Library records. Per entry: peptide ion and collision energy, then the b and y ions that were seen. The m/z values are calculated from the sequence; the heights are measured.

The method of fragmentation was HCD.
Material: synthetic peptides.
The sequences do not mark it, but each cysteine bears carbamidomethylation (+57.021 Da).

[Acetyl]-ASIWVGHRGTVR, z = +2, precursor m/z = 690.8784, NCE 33
(175.12 999) y1|(201.09 200) b2|(274.19 60) y2|(314.17 779) b3|(363.21 80) y6++|(391.72 110) y7++|
(432.26 280) y4|(441.26 70) y8++|(500.25 390) b4|(534.30 210) y9++|(554.29 80) b10++|(590.84 90) y10++|
(599.32 70) b5|(603.82 50) b11++|(634.35 100) y11++|(725.42 60) y6|(782.44 130) y7|(793.40 60) b7|
(881.51 90) y8|(949.50 80) b8|(1067.59 70) y9|(1107.57 60) b10|(1206.64 160) b11

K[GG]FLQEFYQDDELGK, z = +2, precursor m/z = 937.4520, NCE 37
(147.11 230) y1|(204.13 999) y2|(317.22 519) y3|(390.21 400) b2|(446.26 420) y4|(503.30 849) b3|
(561.29 430) y5|(631.36 80) b4|(676.31 509) y6|(760.40 80) b5|(804.37 230) y7|(907.47 90) b6|
(967.44 430) y8|(1070.53 60) b7|(1114.51 310) y9|(1243.55 270) y10|(1371.61 80) y11|(1484.69 160) y12

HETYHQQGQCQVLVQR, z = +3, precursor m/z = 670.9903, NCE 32
(175.12 310) y1|(267.11 699) b2|(303.18 430) y2|(334.64 220) b5++|(368.16 120) b3|(398.67 659) b6++|
(402.25 569) y3|(451.75 90) y7++|(462.70 500) b7++|(491.21 330) b8++|(515.33 999) y4|(531.22 280) b4|
(555.24 390) b9++|(614.40 669) y5|(635.26 220) b10++|(668.28 589) b5|(699.29 380) b11++|(740.88 320) y12++|
(742.46 490) y6|(748.82 210) b12++|(796.34 250) b6|(805.36 60) b13++|(822.41 60) y13++|(854.90 40) b14++|
(872.93 210) y14++|(902.49 769) y7|(924.40 100) b7|(937.45 220) y15++|(981.42 130) b8|(1030.55 190) y8|
(1087.57 839) y9|(1109.48 140) b9|(1215.63 400) y10|(1343.68 140) y11

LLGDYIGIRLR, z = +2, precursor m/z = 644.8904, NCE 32
(175.12 150) y1|(227.18 110) b2|(284.20 20) b3|(288.20 40) y2|(307.71 20) y5++|(364.25 30) y6++|
(399.22 60) b4|(444.30 20) y3|(445.78 999) y7++|(503.30 40) y8++|(531.81 130) y9++|(557.39 10) y4|
(562.29 50) b5|(588.35 190) y10++|(614.41 110) y5|(675.37 10) b6|(727.49 50) y6|(890.56 50) y7|
(1001.58 50) b9|(1005.58 20) y8|(1062.61 110) y9|(1114.66 50) b10|(1175.69 20) y10

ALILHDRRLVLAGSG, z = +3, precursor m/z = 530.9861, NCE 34
(163.07 300) y2|(185.13 210) b2|(220.09 40) y3|(298.21 70) b3|(464.79 140) y9++|(488.30 50) b8++|
(522.30 40) y10++|(548.36 10) b5|(590.83 100) y11++|(594.37 160) b10++|(647.37 410) y12++|(650.91 210) b11++|
(663.38 90) b6|(686.43 240) b12++|(703.91 999) y13++|(714.94 709) b13++|(758.46 80) b14++|(760.46 120) y14++|
(928.57 30) y9

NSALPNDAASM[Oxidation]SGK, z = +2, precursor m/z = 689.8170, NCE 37
(147.11 20) y1|(202.08 959) b2|(204.13 30) y2|(273.12 999) b3|(291.17 70) y3|(386.20 30) b4|
(438.20 70) y4|(497.22 130) y10++|(525.23 160) y5|(596.27 120) y6|(667.31 110) y7|(782.33 110) y8|
(896.38 110) y9|(993.43 509) y10|(1106.51 40) y11